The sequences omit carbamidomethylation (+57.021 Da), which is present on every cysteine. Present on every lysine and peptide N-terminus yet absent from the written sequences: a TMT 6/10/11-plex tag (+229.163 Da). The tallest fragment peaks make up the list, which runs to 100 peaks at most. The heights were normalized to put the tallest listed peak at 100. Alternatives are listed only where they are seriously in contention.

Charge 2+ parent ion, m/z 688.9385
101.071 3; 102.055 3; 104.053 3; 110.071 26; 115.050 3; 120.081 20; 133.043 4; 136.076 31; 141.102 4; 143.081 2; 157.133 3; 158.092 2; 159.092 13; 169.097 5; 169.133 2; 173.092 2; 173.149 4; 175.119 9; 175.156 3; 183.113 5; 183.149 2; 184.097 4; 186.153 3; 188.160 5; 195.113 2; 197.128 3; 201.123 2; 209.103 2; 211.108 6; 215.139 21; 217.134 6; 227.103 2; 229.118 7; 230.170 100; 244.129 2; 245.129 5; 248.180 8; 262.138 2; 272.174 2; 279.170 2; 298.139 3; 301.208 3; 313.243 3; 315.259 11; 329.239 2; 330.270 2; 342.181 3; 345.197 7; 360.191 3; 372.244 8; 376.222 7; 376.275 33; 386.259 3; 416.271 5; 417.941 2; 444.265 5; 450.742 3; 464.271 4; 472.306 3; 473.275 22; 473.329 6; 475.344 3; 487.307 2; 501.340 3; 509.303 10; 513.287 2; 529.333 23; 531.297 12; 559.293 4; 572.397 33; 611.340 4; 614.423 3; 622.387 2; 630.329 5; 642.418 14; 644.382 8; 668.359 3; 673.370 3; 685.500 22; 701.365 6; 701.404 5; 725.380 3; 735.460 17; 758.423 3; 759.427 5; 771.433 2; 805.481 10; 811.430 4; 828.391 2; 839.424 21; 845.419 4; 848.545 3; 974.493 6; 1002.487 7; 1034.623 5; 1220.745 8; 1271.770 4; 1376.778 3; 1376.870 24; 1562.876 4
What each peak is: 376.275: y1 | 475.344: y2 | 572.397: y3 | 735.460: y4 | 848.545: y5 | 1034.623: y6 | 529.333: b2 | 642.418: b3 | 805.481: b4 | 509.303: y6-NH3^2+ | 315.259: a1 | 501.340: a2 | 614.423: a3 | 1376.870: precursor | 360.191: internal YPV | 473.275: internal IYPV | 136.076: Imm-Y | 159.092: Imm-W | 230.170: tag ion
Peptide candidates:
* LWIYPVK - 0.99
Formula: C64[13C]8H111N11[15N]2O13; Calculated monoisotopic mass: 1375.8633 Da; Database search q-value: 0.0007; Precursor neutral mass: 1375.862 Da

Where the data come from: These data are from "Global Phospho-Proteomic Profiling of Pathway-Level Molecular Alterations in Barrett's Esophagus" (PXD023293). Organism(s): Homo sapiens. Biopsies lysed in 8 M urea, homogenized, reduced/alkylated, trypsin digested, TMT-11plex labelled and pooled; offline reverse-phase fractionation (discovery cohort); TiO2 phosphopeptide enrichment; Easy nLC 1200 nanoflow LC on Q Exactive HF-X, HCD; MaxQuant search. The sample: material: esophageal biopsy; multiplexed: Barrett's esophagus, paired adjacent normal and non-Barrett's control biopsies. Digestion was done with trypsin. Note that the instrument was Q Exactive HF-X. Note that fragments of known charge are reported as if singly charged.